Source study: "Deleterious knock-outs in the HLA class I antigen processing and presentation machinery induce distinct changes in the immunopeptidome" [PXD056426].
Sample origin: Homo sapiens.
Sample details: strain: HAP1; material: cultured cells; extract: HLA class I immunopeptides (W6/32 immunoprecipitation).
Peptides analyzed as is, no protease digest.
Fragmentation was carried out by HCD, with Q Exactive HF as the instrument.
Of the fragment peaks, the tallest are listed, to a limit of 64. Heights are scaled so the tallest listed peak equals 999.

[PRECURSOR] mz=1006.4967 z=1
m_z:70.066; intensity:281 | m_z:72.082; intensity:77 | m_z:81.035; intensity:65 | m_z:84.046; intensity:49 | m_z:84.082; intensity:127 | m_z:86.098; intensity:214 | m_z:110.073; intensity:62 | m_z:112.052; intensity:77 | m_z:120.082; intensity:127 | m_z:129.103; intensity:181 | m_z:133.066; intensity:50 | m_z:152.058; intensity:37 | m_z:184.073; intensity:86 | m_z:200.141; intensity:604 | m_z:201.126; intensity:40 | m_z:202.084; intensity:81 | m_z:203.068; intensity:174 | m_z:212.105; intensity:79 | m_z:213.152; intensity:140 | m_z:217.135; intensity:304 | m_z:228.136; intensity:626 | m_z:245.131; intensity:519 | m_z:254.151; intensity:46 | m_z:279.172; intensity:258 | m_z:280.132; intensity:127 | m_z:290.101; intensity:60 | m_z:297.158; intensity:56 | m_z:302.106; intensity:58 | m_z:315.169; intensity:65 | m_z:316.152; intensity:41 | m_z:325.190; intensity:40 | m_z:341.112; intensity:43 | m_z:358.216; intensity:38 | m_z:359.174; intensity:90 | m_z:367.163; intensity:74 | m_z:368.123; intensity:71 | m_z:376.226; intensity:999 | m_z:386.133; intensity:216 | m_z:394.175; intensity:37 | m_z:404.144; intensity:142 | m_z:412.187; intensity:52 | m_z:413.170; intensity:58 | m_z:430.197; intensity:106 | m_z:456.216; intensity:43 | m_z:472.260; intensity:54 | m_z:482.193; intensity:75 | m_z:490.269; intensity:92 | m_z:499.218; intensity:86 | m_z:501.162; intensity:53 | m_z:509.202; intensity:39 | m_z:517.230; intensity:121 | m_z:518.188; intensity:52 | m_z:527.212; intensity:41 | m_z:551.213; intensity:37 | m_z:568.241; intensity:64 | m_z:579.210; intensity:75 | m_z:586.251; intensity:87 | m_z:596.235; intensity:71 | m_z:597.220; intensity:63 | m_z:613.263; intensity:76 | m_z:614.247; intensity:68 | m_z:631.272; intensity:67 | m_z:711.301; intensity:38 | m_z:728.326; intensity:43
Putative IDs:
#1 NISDSNPFL (very high, 99%)
PTMs: none
Formula: C44H67N11O16
Precursor error: +12.6 ppm
Cleavages seen: 6 of 8
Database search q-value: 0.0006
From protein: Ataxin-10 (ATXN10, Q9UBB4)
Location: 406-414
Organism: Homo sapiens
Observed mass: 1005.489 Da
Fragment assignments:
m_z:70.066; intensity:281; ann:Imm-P | m_z:72.082; intensity:77; ann:? | m_z:81.035; intensity:65; ann:? | m_z:84.046; intensity:49; ann:? | m_z:84.082; intensity:127; ann:? | m_z:86.098; intensity:214; ann:Imm-L/I | m_z:110.073; intensity:62; ann:? | m_z:112.052; intensity:77; ann:? | m_z:120.082; intensity:127; ann:Imm-F | m_z:129.103; intensity:181; ann:? | m_z:133.066; intensity:50; ann:? | m_z:152.058; intensity:37; ann:? | m_z:184.073; intensity:86; ann:internal-SN-H2O | m_z:200.141; intensity:604; ann:a2 | m_z:201.126; intensity:40; ann:internal-IS | m_z:202.084; intensity:81; ann:internal-SN | m_z:203.068; intensity:174; ann:internal-SD | m_z:212.105; intensity:79; ann:internal-NP | m_z:213.152; intensity:140; ann:? | m_z:217.135; intensity:304; ann:internal-PF-CO | m_z:228.136; intensity:626; ann:b2 | m_z:245.131; intensity:519; ann:internal-PF | m_z:254.151; intensity:46; ann:? | m_z:279.172; intensity:258; ann:y2 | m_z:280.132; intensity:127; ann:? | m_z:290.101; intensity:60; ann:internal-SDS | m_z:297.158; intensity:56; ann:? | m_z:302.106; intensity:58; ann:? | m_z:315.169; intensity:65; ann:b3 | m_z:316.152; intensity:41; ann:internal-ISD | m_z:325.190; intensity:40; ann:? | m_z:341.112; intensity:43; ann:? | m_z:358.216; intensity:38; ann:y3-H2O | m_z:359.174; intensity:90; ann:internal-NPF | m_z:367.163; intensity:74; ann:? | m_z:368.123; intensity:71; ann:? | m_z:376.226; intensity:999; ann:y3 | m_z:386.133; intensity:216; ann:? | m_z:394.175; intensity:37; ann:? | m_z:404.144; intensity:142; ann:internal-SDSN | m_z:412.187; intensity:52; ann:b4-H2O | m_z:413.170; intensity:58; ann:b4-NH3 | m_z:430.197; intensity:106; ann:b4 | m_z:456.216; intensity:43; ann:? | m_z:472.260; intensity:54; ann:y4-H2O | m_z:482.193; intensity:75; ann:? | m_z:490.269; intensity:92; ann:y4 | m_z:499.218; intensity:86; ann:b5-H2O | m_z:501.162; intensity:53; ann:? | m_z:509.202; intensity:39; ann:? | m_z:517.230; intensity:121; ann:b5 | m_z:518.188; intensity:52; ann:? | m_z:527.212; intensity:41; ann:? | m_z:551.213; intensity:37; ann:? | m_z:568.241; intensity:64; ann:? | m_z:579.210; intensity:75; ann:? | m_z:586.251; intensity:87; ann:? | m_z:596.235; intensity:71; ann:? | m_z:597.220; intensity:63; ann:? | m_z:613.263; intensity:76; ann:b6-H2O | m_z:614.247; intensity:68; ann:b6-NH3 | m_z:631.272; intensity:67; ann:b6 | m_z:711.301; intensity:38; ann:b7-NH3 | m_z:728.326; intensity:43; ann:b7